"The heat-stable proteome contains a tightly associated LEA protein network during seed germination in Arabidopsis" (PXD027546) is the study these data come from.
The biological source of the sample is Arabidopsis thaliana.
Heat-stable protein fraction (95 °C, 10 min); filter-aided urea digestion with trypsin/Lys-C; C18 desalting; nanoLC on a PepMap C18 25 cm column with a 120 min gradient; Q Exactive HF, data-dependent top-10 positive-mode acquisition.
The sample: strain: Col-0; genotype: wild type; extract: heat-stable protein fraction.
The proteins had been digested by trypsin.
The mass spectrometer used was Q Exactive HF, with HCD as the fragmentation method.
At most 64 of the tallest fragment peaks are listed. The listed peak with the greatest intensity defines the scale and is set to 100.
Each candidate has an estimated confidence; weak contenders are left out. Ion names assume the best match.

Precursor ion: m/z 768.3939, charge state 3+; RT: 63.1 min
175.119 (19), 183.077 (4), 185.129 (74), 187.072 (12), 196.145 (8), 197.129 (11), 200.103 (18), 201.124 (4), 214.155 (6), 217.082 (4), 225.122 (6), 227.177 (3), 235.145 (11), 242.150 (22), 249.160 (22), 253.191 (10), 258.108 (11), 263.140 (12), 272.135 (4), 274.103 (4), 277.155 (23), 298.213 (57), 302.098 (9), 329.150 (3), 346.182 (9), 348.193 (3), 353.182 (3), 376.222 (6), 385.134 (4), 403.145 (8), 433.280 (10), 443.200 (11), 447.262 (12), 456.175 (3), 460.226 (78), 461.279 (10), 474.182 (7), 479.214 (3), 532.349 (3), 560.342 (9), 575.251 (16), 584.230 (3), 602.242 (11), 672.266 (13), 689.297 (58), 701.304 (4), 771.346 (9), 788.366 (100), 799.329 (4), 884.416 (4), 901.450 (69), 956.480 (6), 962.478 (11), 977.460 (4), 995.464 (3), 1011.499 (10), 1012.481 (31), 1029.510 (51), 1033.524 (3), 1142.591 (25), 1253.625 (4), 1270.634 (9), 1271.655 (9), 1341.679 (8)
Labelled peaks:
m/z 175.119: y1
m/z 185.129: b2
m/z 187.072: int(GE)
m/z 200.103: int(AQ)
m/z 201.124: int(VT)
m/z 214.155: int(QI-CO)
m/z 217.082: int(TD)
m/z 227.177: int(IL)
m/z 235.145: int(YV-CO)
m/z 242.150: int(QI)
m/z 249.160: int(LY-CO)
m/z 258.108: int(GEA)
m/z 263.140: int(YV)
m/z 272.135: y2-NH3
m/z 274.103: int(TDG)
m/z 277.155: int(LY)
m/z 298.213: b3
m/z 302.098: int(DGE)
m/z 346.182: y3
m/z 376.222: int(LYV)
m/z 403.145: int(TDGE)
m/z 433.280: a4
m/z 443.200: y4-NH3
m/z 460.226: y4
m/z 461.279: b4
m/z 479.214: int(YVTD)
m/z 532.349: a5
m/z 560.342: b5
m/z 575.251: y5
m/z 672.266: y6-NH3
m/z 689.297: y6
m/z 771.346: y7-NH3
m/z 788.366: y7
m/z 884.416: y8-NH3
m/z 901.450: y8
m/z 962.478: b9
m/z 1011.499: y9-H2O
m/z 1012.481: y9-NH3
m/z 1029.510: y9
m/z 1033.524: b10
m/z 1142.591: y10
m/z 1253.625: y11-NH3
m/z 1341.679: y12
What it could be: {"AILYVTDGEAQIQIVNDNGNR": 0.99}
Cleavages seen: 15 of 20; Precursor neutral mass: 2302.160 Da; Specificity: one end was not made by the enzyme